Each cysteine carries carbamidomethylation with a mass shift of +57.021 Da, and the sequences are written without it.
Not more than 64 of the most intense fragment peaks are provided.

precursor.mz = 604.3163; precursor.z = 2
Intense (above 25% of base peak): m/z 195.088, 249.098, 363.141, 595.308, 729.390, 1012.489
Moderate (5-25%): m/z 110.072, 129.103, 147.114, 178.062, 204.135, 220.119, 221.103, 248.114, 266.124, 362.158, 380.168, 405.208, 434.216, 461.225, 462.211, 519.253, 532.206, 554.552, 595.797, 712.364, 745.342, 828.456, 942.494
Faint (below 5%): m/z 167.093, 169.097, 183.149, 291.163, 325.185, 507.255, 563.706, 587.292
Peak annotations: y1 +K (147.114), y2 +G (204.135), y3 +S (291.163), y4 +N (405.208), y5 +N (519.253), y7 +PI (729.390), y8 +V (828.456), y9 +N (942.494), b2 +QH (266.124), b3 +N (380.168), y1-H2O (129.103), y7-NH3 (712.364), b2-H2O (248.114), b2-NH3 (249.098), b3-H2O (362.158), b3-NH3 (363.141), b4-H2O (461.225), b4-NH3 (462.211), prec-H2O²⁺ (595.308), prec-NH3²⁺ (595.797), internal PIN (325.185), imm(H) (110.072)
Leading candidate: QHNVPINNSGK, firm, 99%
Elemental formula: C50H82N18O17
Calculated monoisotopic mass: 1206.6105 Da
Explained intensity: 73%
Backbone bonds with an ion: 8 of 10
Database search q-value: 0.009
Protein's organism: Caenorhabditis elegans
Precursor neutral mass: 1206.618 Da

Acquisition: Sample species: Caenorhabditis elegans. Conditions of this sample: material: embryo extract; genotype: endogenous GFP-tagged BUB-1; treatment: GFP nanobody pull-down. For digestion, trypsin was used. For these measurements the instrument was Q Exactive Plus.